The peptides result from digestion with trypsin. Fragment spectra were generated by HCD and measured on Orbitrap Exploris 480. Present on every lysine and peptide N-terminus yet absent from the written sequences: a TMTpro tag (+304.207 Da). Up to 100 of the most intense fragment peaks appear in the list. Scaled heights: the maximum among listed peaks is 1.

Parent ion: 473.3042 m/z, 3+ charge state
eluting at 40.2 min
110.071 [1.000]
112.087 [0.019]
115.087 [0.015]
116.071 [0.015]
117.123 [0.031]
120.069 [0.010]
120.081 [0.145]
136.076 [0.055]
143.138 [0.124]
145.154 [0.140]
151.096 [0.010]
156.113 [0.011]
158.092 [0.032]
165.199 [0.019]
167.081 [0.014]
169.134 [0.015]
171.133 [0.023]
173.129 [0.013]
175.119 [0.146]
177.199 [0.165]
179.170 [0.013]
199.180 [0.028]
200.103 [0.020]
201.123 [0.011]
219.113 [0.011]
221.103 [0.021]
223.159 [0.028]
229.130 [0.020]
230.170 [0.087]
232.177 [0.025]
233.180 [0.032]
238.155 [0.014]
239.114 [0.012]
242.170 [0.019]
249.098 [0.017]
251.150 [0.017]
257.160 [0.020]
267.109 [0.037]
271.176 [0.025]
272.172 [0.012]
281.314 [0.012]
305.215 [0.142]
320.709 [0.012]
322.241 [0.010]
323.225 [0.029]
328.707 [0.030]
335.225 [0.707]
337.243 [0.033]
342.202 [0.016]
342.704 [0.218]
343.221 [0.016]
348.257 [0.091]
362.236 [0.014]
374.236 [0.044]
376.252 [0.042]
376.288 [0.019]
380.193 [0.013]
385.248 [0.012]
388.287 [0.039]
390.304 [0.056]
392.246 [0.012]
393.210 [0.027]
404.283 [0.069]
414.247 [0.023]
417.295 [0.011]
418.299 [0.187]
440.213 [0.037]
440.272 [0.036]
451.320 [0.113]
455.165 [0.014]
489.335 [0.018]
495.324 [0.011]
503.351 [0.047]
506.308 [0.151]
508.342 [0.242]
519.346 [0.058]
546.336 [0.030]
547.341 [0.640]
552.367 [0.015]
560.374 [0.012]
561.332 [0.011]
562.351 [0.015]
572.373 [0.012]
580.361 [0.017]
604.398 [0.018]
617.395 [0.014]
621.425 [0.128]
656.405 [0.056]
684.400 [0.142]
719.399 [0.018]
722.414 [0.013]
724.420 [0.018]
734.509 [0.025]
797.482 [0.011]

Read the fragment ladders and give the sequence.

Precursor (3+) at m/z 473.3042: neutral mass 1416.891 Da.

y ions: C-terminus first, starting mass water plus a proton (19.018):
y1 451.320: +432.302 = K(+304.21)
y2 508.342: +57.022 = G
y3 621.425: +113.083 = L/I
y4 734.509: +113.084 = L/I
Difference between MH+ and the last y ion: 683.39 = a stretch of undetermined residues

The b series goes from the N-terminus, and its starting value is a proton (1.007):
b1 418.299: +417.292 = L/I with the terminal +304.21
b2 547.341: +129.042 = E
b3 684.400: +137.059 = H
b4 797.482: +113.082 = L/I
What is left from the last b ion to MH+ less water: 602.41 = a stretch of undetermined residues

The spectrum is assigned to IEHLIGK, calculated mass 1416.895 Da. The mass differences alone cannot distinguish L from I.

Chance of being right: 99%
Peak annotations:
| m/z | ion |
|---|---|
| 451.320 | y(1) |
| 508.342 | y(2) |
| 621.425 | y(3) |
| 734.509 | y(4) |
| 418.299 | b(1) |
| 547.341 | b(2) |
| 684.400 | b(3) |
| 342.704 | b(3)²⁺ |
| 797.482 | b(4) |
| 604.398 | y(3)-NH3 |
| 390.304 | a(1) |
| 519.346 | a(2) |
| 656.405 | a(3) |
| 239.114 | internal-EH-CO |
| 249.098 | internal-EH-H2O |
| 251.150 | internal-HL |
| 267.109 | internal-EH |
| 380.193 | internal-EHL |
| 110.071 | Imm-H |
| 305.215 | intact tag |